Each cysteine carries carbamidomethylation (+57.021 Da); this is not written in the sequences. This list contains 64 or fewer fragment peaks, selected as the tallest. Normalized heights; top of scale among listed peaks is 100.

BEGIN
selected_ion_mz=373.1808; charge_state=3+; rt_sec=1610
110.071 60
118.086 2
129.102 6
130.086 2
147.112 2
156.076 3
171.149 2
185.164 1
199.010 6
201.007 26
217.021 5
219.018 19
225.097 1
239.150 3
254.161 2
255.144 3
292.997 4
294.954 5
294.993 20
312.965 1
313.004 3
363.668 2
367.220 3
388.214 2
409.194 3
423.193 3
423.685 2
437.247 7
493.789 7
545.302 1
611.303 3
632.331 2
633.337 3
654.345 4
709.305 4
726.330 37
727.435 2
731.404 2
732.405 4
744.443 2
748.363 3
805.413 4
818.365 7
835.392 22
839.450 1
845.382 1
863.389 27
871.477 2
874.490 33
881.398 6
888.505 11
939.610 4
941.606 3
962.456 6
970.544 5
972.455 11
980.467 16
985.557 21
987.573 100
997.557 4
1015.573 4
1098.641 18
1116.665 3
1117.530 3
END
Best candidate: PRGWNDHVH
Estimated confidence: 98%
Mods: none | Formula: C49H68N18O13 | Theoretical neutral mass: 1116.5213 Da | Intensity explained: 30% | Cleavages seen: 5 of 8 | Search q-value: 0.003 | Protein: Kelch domain-containing protein 2 (KLHDC2, Q9Y2U9) | Protein positions: 188-196 | Protein's organism: Homo sapiens | Precursor neutral mass: 1116.521 Da
Marked peaks:
imm H: 110.071
y1: 156.076
b2: 254.161
y2: 255.144
b6(2+): 363.668
b7-H2O(2+): 423.193
b7-NH3(2+): 423.685
b5: 611.303
b6-NH3: 709.305
b6: 726.330
a7: 835.392
b7-H2O: 845.382
b7: 863.389
b8: 962.456
p: 1117.530

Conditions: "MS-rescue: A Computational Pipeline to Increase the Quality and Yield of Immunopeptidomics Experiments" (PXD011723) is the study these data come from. The origin of the sample is Homo sapiens. Experimental condition: strain: Jurkat; material: cells; health: T-cell acute lymphoblastic leukemia; treatment: lysis with Triton X-100; dose: 0.113% (w/v); detergent concentration: high relative to critical micelle concentration; extract: HLA class I immunoprecipitation (W6/32); fraction: pooled even fractions. These peptides were analyzed without prior protease digestion. Mass spectrometer used: Orbitrap Fusion Lumos.